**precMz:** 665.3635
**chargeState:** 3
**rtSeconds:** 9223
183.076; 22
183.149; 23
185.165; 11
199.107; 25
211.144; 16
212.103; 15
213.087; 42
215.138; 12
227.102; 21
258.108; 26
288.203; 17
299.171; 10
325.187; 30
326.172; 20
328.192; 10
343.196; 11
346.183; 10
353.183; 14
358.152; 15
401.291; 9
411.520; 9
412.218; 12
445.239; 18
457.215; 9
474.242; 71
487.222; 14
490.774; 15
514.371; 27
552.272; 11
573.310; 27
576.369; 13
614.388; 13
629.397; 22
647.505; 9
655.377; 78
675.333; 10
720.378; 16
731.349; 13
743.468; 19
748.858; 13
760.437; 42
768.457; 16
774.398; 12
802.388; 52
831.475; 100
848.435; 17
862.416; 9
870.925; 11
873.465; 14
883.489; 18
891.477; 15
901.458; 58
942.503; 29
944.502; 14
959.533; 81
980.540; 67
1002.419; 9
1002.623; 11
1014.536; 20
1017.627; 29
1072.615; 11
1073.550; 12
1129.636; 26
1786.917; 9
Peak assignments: 445.239 = y4; 655.377 = y6; 328.192 = y6 2+; 768.457 = y7; 883.489 = y8; 980.540 = y9; 490.774 = y9 2+; 358.152 = b3; 731.349 = b6; 802.388 = b7; 901.458 = b8; 1014.536 = b9; 873.465 = a8; 325.187 = internal-PLN; 326.172 = internal-LPD; 412.218 = internal-PLNS
Top candidate: YGHPIYAVLPDIPLNSPK (99%)
Modified residues: none; Chemical formula: C95H144N22O25; Calculated monoisotopic mass: 1993.0673 Da; Error: +0.7 ppm; Matched intensity: 31%; Cleavages seen: 9 of 17; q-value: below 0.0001; Species: Chlorobaculum tepidum; Residues the ladder does not order: Y1-H3, P4-Y6, P13-L14, N15-K18
Probably mixed in: VPLSETFGLEAGAFVGAGGGR (3+), giving 346.183 = y4; 474.242 = y6; 573.310 = y7; 720.378 = y8; 774.398 = b7; 848.435 = y10; 944.502 = b9; 1073.550 = b10

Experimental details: The specimen is from Chlorobaculum tepidum TLS. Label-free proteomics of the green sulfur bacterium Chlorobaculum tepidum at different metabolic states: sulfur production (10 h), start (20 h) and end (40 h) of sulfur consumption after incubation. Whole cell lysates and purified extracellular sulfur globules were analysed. The sample: material: whole cell lysate; time: 20 hours post incubation. Enzymatic digestion was performed using trypsin. Ions fragmented via HCD.